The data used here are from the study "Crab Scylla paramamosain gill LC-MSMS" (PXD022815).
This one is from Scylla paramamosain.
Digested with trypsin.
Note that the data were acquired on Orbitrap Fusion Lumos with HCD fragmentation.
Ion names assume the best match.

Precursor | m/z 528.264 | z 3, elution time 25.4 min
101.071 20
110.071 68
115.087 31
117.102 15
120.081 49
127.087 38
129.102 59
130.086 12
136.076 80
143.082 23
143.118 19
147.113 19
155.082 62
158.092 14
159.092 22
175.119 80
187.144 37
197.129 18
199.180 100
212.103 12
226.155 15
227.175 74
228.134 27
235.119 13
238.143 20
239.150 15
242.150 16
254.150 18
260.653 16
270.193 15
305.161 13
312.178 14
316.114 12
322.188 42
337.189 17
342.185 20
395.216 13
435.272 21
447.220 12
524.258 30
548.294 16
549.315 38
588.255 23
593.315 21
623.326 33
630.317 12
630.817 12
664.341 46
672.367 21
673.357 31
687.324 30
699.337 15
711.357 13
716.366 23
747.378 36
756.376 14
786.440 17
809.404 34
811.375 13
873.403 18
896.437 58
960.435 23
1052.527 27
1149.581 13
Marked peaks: 175.119 is y_1, 312.178 is y_2, 588.255 is y_4, 687.324 is y_5, 873.403 is y_6, 960.435 is y_7, 756.376 is y_13++, 143.082 is b_2, 242.150 is b_3, 158.092 is y_1-NH3, 395.216 is y_3-CH4SO, 524.258 is y_4-CH4SO, 623.326 is y_5-CH4SO, 809.404 is y_6-CH4SO, 896.437 is y_7-CH4SO, 1052.527 is y_9-CH4SO, 1149.581 is y_10-CH4SO, 115.087 is a_2, 254.150 is int(PGV), 101.071 is imm(Q), 110.071 is imm(H), 159.092 is imm(W)
Potential peptides:
1. AAVQPGVSWVEM[Oxidation]HR | very high
PTMs: oxidation on M12
Formula: C69H107N21O20S
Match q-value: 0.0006
Order taken from the database: Q4-V7, E11-M12